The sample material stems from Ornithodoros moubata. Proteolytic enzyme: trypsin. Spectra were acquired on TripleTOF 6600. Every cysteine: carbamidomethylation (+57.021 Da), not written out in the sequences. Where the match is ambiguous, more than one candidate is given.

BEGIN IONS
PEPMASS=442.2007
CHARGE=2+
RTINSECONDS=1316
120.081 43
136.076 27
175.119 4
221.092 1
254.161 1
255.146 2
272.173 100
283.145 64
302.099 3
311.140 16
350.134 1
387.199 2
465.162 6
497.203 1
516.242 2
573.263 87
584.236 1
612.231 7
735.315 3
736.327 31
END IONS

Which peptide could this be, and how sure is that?
FYGEDPR
Conf.: secure, 99%
Other possibilities: none found

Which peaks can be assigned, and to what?
immonium F 120.081
immonium Y 136.076
y1 175.119
internal YG 221.092
y2-H2O 254.161
y2-NH3 255.146
y2 272.173
a2 283.145
internal GED 302.099
b2 311.140
internal YGE 350.134
y3 387.199
internal YGED 465.162
b4 497.203
y4 516.242
y5 573.263
a5 584.236
b5 612.231
y6 736.327

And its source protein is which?
Uncharacterized protein (A0A1Z5KZA0), residues 19 to 25.